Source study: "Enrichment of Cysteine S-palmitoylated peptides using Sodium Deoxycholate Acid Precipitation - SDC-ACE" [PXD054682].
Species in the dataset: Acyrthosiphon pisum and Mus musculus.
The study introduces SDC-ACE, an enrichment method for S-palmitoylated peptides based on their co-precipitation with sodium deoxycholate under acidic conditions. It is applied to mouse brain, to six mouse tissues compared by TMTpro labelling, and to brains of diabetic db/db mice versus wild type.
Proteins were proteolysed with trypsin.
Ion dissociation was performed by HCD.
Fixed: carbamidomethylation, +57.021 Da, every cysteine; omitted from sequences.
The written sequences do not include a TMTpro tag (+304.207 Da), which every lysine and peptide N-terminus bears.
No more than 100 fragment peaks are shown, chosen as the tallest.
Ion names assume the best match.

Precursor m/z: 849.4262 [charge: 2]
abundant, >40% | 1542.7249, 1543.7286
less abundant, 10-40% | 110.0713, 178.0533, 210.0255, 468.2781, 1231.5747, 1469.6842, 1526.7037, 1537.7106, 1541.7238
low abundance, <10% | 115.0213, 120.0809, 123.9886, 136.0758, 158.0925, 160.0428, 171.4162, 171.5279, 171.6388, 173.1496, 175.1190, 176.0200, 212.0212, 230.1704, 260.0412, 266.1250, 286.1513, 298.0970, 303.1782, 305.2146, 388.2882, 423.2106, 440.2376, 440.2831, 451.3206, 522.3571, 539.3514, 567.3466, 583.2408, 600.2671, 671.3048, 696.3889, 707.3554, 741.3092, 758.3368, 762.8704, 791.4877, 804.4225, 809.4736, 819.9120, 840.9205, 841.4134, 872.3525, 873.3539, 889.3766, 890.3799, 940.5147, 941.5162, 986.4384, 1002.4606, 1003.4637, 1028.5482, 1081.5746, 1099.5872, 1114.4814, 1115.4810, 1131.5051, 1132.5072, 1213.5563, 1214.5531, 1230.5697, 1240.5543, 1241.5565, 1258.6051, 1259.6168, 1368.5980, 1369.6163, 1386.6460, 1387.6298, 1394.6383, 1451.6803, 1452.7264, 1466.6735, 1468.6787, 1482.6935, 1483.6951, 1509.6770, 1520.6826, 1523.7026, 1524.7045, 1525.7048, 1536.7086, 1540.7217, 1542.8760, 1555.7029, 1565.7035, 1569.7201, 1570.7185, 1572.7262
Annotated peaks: y1 = 175.1190; y2 = 303.1782; y3 = 440.2376; y4 = 600.2671; y5 = 671.3048; y6 = 758.3368; y7 = 889.3766; y8 = 1002.4606; y9 = 1131.5051; y10 = 1230.5697; b1 = 468.2781; b2 = 567.3466; b3 = 696.3889; b4 = 809.4736; b5 = 940.5147; b8 = 1258.6051; y1-NH3 = 158.0925; y2-NH3 = 286.1513; y3-NH3 = 423.2106; y4-NH3 = 583.2408; y6-NH3 = 741.3092; y7-NH3 = 872.3525; y9-NH3 = 1114.4814; y10-NH3 = 1213.5563; a1 = 440.2831; a2 = 539.3514; H immonium = 110.0713; Y immonium = 136.0758; whole tag = 305.2146; b5 M+1 = 941.5162; y9-NH3 M+1 = 1115.4810; y10-NH3 M+1 = 1214.5531
Best hit: YVEIMSACHQR
Assignment confidence: 99%
Also possible: none found
PTMs: only the fixed ones; Calculated mass: 1696.8350 Da; Mass error: +1.7 ppm; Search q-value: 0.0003; Species: Mus musculus; Order not shown by the fragments: none